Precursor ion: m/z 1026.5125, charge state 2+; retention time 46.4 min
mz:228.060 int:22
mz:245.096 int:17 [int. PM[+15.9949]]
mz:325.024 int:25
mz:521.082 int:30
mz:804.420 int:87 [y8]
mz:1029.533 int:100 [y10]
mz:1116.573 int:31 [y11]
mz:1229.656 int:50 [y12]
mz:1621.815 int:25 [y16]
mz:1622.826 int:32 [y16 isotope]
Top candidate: SPM[+15.9949]VGTAYLSPQPGADAFVK (90%)
Modifications: oxidation on M3; Formula: C92H142N22O29S; Precursor mass error: +3.4 ppm; Share of listed intensity explained: 82%; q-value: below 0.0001; Protein's organism: Caulobacter vibrioides; Observed mass: 2051.010 Da

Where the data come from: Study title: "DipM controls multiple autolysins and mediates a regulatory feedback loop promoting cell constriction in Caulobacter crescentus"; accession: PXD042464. Sample origin: Caulobacter vibrioides. The study maps protein interaction partners of the cell-division regulator DipM and its autolysin targets in Caulobacter crescentus by crosslinking co-immunoprecipitation and mass spectrometry. These runs belong to the SdpA-FLAG bait experiment, in which the FLAG-tagged lytic transglycosylase SdpA is compared with an untagged SdpA control strain. Peptides were produced with trypsin as the protease. Measured on Q Exactive Plus (HCD).